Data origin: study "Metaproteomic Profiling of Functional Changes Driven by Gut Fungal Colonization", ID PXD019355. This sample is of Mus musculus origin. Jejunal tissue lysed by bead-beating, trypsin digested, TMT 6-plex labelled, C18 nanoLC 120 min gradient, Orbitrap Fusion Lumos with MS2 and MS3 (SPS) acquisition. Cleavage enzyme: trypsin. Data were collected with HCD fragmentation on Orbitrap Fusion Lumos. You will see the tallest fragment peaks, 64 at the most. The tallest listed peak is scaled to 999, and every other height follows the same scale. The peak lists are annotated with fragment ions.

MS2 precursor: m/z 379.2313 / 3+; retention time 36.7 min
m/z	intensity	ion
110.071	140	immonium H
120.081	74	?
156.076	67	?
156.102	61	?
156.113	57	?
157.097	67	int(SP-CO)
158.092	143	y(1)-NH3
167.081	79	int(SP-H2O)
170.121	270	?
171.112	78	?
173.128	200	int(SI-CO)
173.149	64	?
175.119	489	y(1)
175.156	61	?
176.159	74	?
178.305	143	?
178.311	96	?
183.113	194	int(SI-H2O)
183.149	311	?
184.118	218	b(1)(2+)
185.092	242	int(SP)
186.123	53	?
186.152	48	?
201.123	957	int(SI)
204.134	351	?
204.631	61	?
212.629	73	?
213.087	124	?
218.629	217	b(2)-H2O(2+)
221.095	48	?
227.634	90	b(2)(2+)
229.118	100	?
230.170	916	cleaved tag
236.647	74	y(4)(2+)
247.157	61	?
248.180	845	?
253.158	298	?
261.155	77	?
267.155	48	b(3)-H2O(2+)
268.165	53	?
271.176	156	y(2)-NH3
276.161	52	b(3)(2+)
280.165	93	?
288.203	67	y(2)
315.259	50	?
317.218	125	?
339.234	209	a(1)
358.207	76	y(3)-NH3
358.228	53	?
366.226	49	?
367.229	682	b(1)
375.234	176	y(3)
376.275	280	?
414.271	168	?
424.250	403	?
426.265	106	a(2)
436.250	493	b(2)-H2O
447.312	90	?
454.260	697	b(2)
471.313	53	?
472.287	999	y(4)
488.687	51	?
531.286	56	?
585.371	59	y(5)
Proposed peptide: (+229.16)-HSPLPSIR
Chance of being right: 99%
Mods: a TMT 6/10/11-plex tag on the N-terminus
Molecular formula: C48[13C]4H87N14[15N]O13
Intensity explained: 61%
Bond coverage: 7 of 7
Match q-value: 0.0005
Neutral mass: 1134.672 Da
Stretches of unproven order: none